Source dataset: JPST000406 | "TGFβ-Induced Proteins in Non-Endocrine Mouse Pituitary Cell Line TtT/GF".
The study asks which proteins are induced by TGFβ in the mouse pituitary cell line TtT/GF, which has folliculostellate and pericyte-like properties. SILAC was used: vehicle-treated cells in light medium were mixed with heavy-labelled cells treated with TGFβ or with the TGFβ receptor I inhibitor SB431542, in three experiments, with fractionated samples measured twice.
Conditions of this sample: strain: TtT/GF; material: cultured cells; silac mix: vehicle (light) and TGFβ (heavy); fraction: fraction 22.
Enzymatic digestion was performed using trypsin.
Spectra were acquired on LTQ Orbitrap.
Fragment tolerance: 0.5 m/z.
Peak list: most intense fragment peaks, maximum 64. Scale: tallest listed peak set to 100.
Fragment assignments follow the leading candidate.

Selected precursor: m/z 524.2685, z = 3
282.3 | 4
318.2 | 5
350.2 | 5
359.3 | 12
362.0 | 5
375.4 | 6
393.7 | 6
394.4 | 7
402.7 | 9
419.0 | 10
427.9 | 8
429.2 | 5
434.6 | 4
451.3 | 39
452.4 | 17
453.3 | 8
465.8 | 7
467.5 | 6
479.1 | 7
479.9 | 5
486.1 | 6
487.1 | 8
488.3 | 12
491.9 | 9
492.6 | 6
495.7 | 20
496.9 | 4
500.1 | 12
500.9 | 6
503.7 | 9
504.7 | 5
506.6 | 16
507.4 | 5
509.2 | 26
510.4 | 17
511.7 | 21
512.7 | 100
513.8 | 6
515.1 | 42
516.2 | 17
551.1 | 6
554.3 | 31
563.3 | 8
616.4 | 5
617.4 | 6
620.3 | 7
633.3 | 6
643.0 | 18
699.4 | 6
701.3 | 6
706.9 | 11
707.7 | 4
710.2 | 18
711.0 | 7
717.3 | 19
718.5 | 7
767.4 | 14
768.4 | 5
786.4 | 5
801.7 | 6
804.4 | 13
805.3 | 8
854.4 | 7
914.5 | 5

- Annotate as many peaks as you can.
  {"y5": 554.3, "y6 +Y": 717.3, "y6^2+": 359.3, "y7 +S": 804.4, "y7^2+": 402.7, "b6": 563.3, "b7 +G": 620.3, "b8 +F": 767.4, "b9 +S": 854.4, "b9^2+": 427.9, "b10^2+ +Y": 509.2, "b12^2+ +TD": 617.4, "y9-H2O^2+": 495.7, "b8 isotope": 768.4, "y7 isotope": 805.3}

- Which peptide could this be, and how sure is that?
  K[Label:13C(6)]TGQAAGFSYTDANK[Label:13C(6)] (high, 99%)